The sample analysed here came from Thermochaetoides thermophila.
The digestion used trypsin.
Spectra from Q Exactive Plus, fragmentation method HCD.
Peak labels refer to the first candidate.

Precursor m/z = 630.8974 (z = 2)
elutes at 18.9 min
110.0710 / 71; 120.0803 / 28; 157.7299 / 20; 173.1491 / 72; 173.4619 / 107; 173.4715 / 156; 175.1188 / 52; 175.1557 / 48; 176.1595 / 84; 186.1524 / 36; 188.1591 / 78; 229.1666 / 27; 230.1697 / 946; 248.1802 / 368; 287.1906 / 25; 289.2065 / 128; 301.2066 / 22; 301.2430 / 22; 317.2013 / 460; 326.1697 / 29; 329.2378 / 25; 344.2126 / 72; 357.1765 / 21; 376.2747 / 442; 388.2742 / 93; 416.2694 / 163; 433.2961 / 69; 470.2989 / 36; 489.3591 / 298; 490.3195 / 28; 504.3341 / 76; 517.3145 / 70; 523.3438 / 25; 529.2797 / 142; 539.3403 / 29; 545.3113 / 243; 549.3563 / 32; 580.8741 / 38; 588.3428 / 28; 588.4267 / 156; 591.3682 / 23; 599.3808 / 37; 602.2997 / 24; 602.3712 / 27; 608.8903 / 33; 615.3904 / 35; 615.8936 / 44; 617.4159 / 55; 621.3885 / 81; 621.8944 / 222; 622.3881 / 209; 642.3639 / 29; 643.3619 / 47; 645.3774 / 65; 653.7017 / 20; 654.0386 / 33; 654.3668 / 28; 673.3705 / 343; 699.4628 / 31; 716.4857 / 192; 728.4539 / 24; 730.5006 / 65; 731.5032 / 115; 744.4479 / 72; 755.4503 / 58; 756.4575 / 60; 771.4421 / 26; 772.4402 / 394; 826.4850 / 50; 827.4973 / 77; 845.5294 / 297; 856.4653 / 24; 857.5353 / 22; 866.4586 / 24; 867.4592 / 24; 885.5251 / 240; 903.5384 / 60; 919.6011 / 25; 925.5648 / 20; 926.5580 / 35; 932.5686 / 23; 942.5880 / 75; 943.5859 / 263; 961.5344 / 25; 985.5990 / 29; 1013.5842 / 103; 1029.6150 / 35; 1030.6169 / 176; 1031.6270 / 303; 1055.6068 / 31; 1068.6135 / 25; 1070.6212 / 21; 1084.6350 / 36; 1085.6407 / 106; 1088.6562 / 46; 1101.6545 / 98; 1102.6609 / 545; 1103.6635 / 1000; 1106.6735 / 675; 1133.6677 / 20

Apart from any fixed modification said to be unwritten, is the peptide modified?
Yes, modified as follows: a TMT 6/10/11-plex tag on the N-terminus and a TMT 6/10/11-plex tag on K7.

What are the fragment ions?
376.2747	y1 +K(tmt)
489.3591	y2 +L
588.4267	y3 +V
716.4857	y4 +Q
845.5294	y5 +E
317.2013	b1 +(tmt)-S
416.2694	b2 +V
545.3113	b3 +E
673.3705	b4 +Q
772.4402	b5 +V
885.5251	b6 +L
699.4628	y4-NH3
289.2065	a1
388.2742	a2
517.3145	a3
645.3774	a4
744.4479	a5
621.8944	precursor-H2O++
622.3881	precursor-NH3++
357.1765	VEQ internal
230.1697	intact tag

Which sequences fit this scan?
1. (tmt)-SVEQVLK(tmt)	very high

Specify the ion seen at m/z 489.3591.
It is y2 at m/z 489.3591: the last 2 residues (LK), charge 1+.

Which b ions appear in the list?
b1, b2, b3, b4, b5 and b6.

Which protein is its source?
Uncharacterized protein (CTHT_0051220, G0SDB8, Chaetomium thermophilum), residues 157 to 163.

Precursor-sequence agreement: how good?
Error in ppm: -4.1 (calculated m/z 630.9000).